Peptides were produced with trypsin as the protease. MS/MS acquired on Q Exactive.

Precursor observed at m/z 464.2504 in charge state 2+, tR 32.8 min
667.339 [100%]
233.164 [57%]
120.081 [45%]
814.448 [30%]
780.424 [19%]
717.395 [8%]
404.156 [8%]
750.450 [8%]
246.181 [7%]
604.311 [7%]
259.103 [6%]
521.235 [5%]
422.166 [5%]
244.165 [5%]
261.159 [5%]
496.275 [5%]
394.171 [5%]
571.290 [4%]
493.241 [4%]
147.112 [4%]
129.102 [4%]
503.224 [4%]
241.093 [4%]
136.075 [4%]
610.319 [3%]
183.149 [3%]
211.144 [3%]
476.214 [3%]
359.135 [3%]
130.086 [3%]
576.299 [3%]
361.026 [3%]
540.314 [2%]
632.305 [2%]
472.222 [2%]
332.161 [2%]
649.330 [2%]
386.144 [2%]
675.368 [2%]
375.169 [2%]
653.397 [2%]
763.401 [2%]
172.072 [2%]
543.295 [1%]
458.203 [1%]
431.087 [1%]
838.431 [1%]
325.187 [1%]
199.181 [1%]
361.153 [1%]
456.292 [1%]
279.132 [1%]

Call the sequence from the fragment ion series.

The neutral mass of the precursor (m/z 464.2504, 2+) is 926.486 Da.

Take water plus a proton (19.018) as the start and read the y series from the C-terminus:
y1 147.112: +128.094 = K
y2 246.181: +99.069 = V
y4 496.275: +250.094 = a gap that may be C + F, or S + Y (this step gives no order)
y5 610.319: +114.044 = N
y6 667.339: +57.020 = G
y7 780.424: +113.085 = L/I
From the last y ion to the whole peptide (MH+): 147.07 = F

Sequence with mass gaps: FLGN<250.094>VK. L stands for leucine or isoleucine, which have the same mass.

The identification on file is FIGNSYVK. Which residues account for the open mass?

250.094 Da is SY, whose residues add up to 250.095.
Whole peptide: calculated 926.486 Da, measured 926.486.

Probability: 99%
Interpreted peaks: 147.112 -> y1, 246.181 -> y2, 496.275 -> y4, 610.319 -> y5, 667.339 -> y6, 780.424 -> y7, 261.159 -> b2, 129.102 -> y1-H2O, 130.086 -> y1-NH3, 649.330 -> y6-H2O, 763.401 -> y7-NH3, 233.164 -> a2, 172.072 -> int GN, 241.093 -> int GNS-H2O, 259.103 -> int GNS, 422.166 -> int GNSY, 120.081 -> Imm-F, 136.075 -> Imm-Y